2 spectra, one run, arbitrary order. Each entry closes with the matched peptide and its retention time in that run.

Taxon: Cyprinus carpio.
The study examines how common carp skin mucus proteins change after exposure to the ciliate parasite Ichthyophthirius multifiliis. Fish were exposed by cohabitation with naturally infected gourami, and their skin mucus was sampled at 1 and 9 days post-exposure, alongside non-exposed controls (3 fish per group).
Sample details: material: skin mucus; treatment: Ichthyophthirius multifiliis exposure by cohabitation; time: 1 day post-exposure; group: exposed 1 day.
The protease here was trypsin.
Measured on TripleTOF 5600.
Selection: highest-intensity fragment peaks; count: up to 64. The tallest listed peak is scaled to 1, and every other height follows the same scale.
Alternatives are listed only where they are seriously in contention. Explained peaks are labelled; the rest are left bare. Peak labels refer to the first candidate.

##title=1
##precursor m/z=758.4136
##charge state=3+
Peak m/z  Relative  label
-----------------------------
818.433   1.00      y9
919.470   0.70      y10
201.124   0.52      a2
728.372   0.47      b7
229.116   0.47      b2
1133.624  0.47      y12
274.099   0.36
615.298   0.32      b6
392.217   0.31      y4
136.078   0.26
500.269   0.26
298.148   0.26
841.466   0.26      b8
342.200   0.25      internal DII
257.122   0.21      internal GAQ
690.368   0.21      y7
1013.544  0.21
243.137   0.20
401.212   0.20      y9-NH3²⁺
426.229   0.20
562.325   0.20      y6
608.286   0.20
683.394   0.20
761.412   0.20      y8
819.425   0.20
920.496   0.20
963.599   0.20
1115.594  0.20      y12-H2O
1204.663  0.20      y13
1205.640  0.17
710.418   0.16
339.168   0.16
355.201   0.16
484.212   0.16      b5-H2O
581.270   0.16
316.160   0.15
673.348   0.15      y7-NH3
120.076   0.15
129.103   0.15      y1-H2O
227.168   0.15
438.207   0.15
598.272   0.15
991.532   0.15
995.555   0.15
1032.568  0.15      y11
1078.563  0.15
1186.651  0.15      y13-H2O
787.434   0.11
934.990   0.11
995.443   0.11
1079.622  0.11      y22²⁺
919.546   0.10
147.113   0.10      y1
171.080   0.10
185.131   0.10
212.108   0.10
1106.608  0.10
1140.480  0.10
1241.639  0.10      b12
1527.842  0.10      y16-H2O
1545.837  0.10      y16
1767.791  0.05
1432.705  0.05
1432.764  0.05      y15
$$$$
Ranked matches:
1) DLSADIILDIATLTGAQGISTGK: confident, 99%
Retention time: 128.9 min

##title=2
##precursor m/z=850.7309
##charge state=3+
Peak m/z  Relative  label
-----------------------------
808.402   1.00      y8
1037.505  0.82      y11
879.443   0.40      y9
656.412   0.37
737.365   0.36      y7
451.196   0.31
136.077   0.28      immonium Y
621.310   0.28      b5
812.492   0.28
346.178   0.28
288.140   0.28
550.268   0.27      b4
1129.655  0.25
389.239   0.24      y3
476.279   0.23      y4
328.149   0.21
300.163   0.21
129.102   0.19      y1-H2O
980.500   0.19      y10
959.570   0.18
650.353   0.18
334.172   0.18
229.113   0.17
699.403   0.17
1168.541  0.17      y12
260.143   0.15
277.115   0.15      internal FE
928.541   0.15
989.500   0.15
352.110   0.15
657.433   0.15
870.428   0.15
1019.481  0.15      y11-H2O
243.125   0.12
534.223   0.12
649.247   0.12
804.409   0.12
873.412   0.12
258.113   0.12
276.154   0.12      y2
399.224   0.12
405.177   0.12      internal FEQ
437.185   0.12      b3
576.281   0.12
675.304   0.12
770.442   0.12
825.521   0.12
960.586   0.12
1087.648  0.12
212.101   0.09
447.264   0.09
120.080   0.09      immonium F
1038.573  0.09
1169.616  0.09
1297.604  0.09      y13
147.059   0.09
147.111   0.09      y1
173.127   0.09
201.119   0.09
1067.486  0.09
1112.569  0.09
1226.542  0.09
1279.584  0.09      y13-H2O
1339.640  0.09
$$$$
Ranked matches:
1) LC(cam)YLALDFEQEMGTAASSSSLEK: confident, 99%
Retention time: 83.1 min